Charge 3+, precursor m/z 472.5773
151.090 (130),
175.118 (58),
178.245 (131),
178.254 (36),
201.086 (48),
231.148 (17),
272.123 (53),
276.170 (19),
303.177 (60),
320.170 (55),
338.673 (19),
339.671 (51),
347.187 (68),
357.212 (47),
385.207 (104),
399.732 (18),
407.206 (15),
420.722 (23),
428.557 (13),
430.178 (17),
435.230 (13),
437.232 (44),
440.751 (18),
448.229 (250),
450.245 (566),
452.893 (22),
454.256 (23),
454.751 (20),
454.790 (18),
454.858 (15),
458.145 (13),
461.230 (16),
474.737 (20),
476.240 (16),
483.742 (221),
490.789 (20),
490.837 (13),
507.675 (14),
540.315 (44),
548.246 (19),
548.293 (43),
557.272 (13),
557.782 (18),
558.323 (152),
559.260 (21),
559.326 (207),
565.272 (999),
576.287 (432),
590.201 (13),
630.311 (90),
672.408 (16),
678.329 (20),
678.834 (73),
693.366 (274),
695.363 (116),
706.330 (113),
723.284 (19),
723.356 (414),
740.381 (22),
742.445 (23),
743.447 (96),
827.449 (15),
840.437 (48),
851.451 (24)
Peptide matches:
1. RYQQFKDFQR | 0.99
Chemical formula: C64H94N20O17
Monoisotopic mass: 1414.7106 Da
Precursor mass error: -0.4 ppm
Neutral mass: 1414.710 Da
Residues whose order the peaks leave open: none
Peak assignments:
151.090 (130) [?],
175.118 (58) [y1],
178.245 (131) [?],
178.254 (36) [?],
201.086 (48) [?],
231.148 (17) [?],
272.123 (53) [?],
276.170 (19) [internal-FK],
303.177 (60) [y2],
320.170 (55) [b2],
338.673 (19) [y5-NH3²⁺],
339.671 (51) [?],
347.187 (68) [y5²⁺],
357.212 (47) [?],
385.207 (104) [?],
399.732 (18) [?],
407.206 (15) [?],
420.722 (23) [y6²⁺],
428.557 (13) [?],
430.178 (17) [?],
435.230 (13) [?],
437.232 (44) [?],
440.751 (18) [?],
448.229 (250) [b3],
450.245 (566) [y3],
452.893 (22) [?],
454.256 (23) [?],
454.751 (20) [?],
454.790 (18) [?],
454.858 (15) [?],
458.145 (13) [?],
461.230 (16) [?],
474.737 (20) [b7-H2O²⁺],
476.240 (16) [y7-NH3²⁺],
483.742 (221) [b7²⁺],
490.789 (20) [?],
490.837 (13) [?],
507.675 (14) [?],
540.315 (44) [?],
548.246 (19) [y4-NH3],
548.293 (43) [a4],
557.272 (13) [b8²⁺],
557.782 (18) [?],
558.323 (152) [?],
559.260 (21) [b4-NH3],
559.326 (207) [?],
565.272 (999) [y4],
576.287 (432) [b4],
590.201 (13) [?],
630.311 (90) [y9²⁺],
672.408 (16) [?],
678.329 (20) [?],
678.834 (73) [?],
693.366 (274) [y5],
695.363 (116) [a5],
706.330 (113) [b5-NH3],
723.284 (19) [?],
723.356 (414) [b5],
740.381 (22) [?],
742.445 (23) [?],
743.447 (96) [?],
827.449 (15) [?],
840.437 (48) [y6],
851.451 (24) [b6]

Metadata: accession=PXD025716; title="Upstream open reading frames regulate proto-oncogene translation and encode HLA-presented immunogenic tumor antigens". The sample derives from Homo sapiens. Sample conditions: material: CD34-enriched hematopoietic progenitor cells from mobilized blood; clinical group: benign (no hematological malignancy); extract: HLA class I peptides (W6/32 immunoaffinity); method: nano-LC-MS/MS, Orbitrap Fusion Lumos, CID, positive. Measurement was carried out with no protease digestion. Precursor fragmentation: CID.